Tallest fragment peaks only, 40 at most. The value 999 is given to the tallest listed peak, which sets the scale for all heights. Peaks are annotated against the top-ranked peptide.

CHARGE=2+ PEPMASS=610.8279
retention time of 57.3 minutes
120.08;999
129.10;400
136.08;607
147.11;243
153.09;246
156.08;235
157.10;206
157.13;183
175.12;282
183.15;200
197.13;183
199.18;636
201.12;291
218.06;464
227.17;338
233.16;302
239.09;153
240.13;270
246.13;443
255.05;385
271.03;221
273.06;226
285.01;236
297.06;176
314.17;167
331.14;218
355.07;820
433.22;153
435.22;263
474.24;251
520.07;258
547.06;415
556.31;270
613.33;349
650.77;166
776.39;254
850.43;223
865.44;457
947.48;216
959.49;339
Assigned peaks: {"147.11": "y(1)", "435.22": "y(5)", "865.44": "y(9)", "433.22": "y(9) 2+", "227.17": "b(2)", "129.10": "y(1)-H2O", "199.18": "a(2)", "136.08": "Y immonium"}
Candidates, best first:
1. ILEPGYLGSSGK: probable, 90%
Modifications: none; Elemental formula: C55H89N13O18; Calculated monoisotopic mass: 1219.6449 Da; Mass error: -3.0 ppm; Intensity explained: 24%; Cleavages seen: 4 of 11; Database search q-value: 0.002; Protein match: Myomegalin (PDE4DIP, Q5VU43); Protein positions: 1799-1810; Species: Homo sapiens; Observed mass: 1219.641 Da; Order not fixed by the main ion series: P4-L7, G8-G11

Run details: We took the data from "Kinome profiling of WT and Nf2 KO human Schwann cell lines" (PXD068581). Source organism: Homo sapiens. Sample conditions: strain: hTERT ipn02.3 2lambda Schwann cell line; material: cultured Schwann cells; genotype: NF2 knockout; clone: NF2 knockout clone 3; medium: DMEM with 10% fetal bovine serum; extract: multiplexed kinase inhibitor bead (MIB) enrichment. Peptides were produced with trypsin as the protease. Data were collected with HCD fragmentation on Q Exactive HF.